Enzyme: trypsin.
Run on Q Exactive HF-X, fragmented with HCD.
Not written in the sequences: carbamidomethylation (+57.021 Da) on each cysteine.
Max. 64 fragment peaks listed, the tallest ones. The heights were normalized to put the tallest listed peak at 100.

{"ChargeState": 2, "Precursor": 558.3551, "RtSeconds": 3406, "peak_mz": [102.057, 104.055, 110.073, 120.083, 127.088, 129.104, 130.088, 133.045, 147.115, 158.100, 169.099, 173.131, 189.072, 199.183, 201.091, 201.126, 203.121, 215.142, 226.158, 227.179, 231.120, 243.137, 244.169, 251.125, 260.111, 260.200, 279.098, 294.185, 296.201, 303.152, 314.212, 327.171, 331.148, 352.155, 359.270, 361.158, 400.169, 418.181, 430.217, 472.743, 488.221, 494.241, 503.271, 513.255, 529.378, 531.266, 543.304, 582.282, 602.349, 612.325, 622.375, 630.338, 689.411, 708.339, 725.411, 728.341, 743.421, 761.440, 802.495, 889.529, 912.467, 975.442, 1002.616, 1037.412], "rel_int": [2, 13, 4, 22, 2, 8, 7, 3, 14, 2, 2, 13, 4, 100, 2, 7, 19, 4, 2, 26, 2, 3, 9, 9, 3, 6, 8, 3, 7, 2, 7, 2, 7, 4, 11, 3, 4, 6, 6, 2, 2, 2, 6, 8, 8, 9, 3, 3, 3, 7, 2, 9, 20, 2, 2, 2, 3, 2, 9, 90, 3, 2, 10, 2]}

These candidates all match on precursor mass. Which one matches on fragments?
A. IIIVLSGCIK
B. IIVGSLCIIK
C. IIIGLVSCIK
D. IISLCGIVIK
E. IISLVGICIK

D, sequence IISLCGIVIK.

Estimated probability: 0.99
Annotated peaks: {"199.18": "a2", "889.53": "y8", "227.18": "b2", "689.41": "y6", "147.12": "y1", "173.13": "int IS-CO", "359.27": "y3", "1002.62": "y9", "802.50": "y7", "529.38": "y5", "129.10": "y1-H2O", "201.13": "int IS", "314.21": "b3", "130.09": "y1-NH3", "331.15": "int LCG", "296.20": "b3-H2O", "430.22": "int CGIV", "260.20": "y2", "418.18": "int SLCG", "133.05": "C(cam) immonium", "361.16": "int SLC"}